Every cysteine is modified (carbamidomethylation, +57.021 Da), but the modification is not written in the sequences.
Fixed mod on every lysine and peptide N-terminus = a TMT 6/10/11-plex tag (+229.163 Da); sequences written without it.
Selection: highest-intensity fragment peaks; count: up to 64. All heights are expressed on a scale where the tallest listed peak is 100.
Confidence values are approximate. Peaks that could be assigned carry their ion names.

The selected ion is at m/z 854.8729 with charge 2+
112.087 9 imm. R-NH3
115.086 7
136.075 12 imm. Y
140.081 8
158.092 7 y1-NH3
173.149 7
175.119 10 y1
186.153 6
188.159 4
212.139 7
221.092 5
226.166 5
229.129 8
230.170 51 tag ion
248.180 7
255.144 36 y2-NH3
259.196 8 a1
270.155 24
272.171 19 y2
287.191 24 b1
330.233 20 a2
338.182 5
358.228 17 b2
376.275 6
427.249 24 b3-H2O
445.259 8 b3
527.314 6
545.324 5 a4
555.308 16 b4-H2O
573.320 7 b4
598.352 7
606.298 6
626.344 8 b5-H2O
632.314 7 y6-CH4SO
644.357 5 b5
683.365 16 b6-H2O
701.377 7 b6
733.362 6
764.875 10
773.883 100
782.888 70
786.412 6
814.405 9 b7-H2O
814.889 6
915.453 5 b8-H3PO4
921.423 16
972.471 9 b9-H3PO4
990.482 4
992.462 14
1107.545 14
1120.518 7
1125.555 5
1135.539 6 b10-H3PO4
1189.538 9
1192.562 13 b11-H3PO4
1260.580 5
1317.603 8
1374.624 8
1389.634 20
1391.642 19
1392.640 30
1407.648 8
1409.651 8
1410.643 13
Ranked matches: {"GASQAGMT(ph)GYGM(ox)PR": 0.80, "GAS(ph)QAGMTGYGM(ox)PR": 0.10}
Same sequence; the site is what is uncertain.
Measured neutral mass: 1707.731 Da

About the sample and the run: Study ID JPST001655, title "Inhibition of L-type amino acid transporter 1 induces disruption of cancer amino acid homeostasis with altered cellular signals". Material from Homo sapiens was analysed. Experimental condition: material: biliary tract cancer cells; strain: KKU-100; time: 15 min; extract: Fe(III)-IMAC phosphopeptide enrichment. Proteolysis was carried out with trypsin. The mass spectrometer used for acquisition was Q Exactive.